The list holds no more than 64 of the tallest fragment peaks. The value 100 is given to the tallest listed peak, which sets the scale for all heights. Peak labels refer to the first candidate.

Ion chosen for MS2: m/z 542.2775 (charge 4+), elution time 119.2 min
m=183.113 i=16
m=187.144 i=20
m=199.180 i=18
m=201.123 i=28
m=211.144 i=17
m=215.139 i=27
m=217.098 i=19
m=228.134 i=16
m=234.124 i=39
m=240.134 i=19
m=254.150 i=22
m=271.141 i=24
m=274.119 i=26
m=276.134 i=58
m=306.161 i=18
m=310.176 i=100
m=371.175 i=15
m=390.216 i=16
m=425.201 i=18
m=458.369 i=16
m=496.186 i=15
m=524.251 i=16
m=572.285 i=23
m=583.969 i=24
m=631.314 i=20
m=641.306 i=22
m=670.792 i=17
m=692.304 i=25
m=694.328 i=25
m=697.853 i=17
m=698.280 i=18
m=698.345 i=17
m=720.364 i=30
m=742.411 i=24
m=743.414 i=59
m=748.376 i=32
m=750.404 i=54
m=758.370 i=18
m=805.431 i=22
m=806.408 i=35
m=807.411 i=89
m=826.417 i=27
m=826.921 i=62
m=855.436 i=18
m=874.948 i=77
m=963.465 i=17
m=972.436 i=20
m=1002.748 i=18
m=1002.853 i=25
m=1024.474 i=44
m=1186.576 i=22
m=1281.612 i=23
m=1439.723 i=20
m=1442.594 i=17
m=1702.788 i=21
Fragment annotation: int(PGV) 254.15 | b3 271.14 | y2 310.18 | y6-NH3^2+ 371.18 | y3 425.20 | int(EKHE) 524.25 | b6 572.29 | y10^2+ 641.31 | y11^2+ 697.85 | y12^2+ 748.38 | y6 758.37 | y14^2+ 826.42 | y15^2+ 874.95 | y8 1024.47 | y10 1281.61
Candidate: VGNFPGVTIEKHEGYLDYK - 99%
Chemical formula: C100H148N24O30
Precursor error: +0.7 ppm
Intensity explained: 31%
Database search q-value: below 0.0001
Source protein: Ferrous iron transport protein B (feoB-2, Q8KGB2)
Residues: 33-51
Organism: Chlorobaculum tepidum
Neutral mass: 2165.081 Da
Residues the ladder does not order: V1-N3, E10-K11, H12-E13, G14-L16, Y18-K19
Further peaks fit a co-eluting peptide: FNM[+15.9949]SPVVLNAIGAHHGEVEK (4+, m/z 542.03): b4 496.19 | b6 692.30 | y6 698.35 | y9 963.47

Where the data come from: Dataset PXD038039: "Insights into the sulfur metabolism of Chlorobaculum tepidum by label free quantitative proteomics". The analysed material came from Chlorobaculum tepidum TLS. Recorded for this sample: material: whole cell lysate; time: 40 hours post incubation. Digestion enzyme: trypsin. Fragmentation used: HCD.